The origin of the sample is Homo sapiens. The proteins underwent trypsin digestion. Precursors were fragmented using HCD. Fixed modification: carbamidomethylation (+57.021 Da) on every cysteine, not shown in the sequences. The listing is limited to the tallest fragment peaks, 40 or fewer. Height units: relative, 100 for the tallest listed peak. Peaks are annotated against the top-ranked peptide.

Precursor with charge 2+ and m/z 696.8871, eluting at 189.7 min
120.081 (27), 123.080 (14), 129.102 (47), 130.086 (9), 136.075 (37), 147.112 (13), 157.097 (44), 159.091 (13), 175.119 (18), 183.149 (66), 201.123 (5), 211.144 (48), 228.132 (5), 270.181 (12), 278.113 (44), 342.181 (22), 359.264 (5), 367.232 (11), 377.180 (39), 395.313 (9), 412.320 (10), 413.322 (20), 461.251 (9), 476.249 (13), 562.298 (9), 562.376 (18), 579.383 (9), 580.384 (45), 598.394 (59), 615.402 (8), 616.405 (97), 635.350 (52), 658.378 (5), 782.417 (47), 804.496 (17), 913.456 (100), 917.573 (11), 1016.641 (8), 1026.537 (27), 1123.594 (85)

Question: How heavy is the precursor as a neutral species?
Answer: Evaluating 2 × (m/z − 1.00728) gives 1391.760 Da.

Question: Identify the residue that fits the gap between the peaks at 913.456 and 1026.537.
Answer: A difference of 113.081 is observed; it matches leucine or isoleucine (L/I), residue mass 113.084.

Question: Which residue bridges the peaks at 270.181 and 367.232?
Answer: Gap 97.051: proline (P), residue mass 97.053.

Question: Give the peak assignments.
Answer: 175.119 (y1 +R), 635.350 (y5), 782.417 (y6 +F), 913.456 (y7 +M), 1026.537 (y8 +I), 1123.594 (y9 +P), 562.298 (y9++), 157.097 (b1 +[Carbamyl]-I), 270.181 (b2 +L), 367.232 (b3 +P), 129.102 (a1), 183.149 (int LP-CO), 201.123 (int SL), 211.144 (int LP), 342.181 (int PIM), 120.081 (imm(F)), 136.075 (imm(Y))

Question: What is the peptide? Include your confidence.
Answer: {"[Carbamyl]-ILPIMFPSLYR": "firm, 99%"}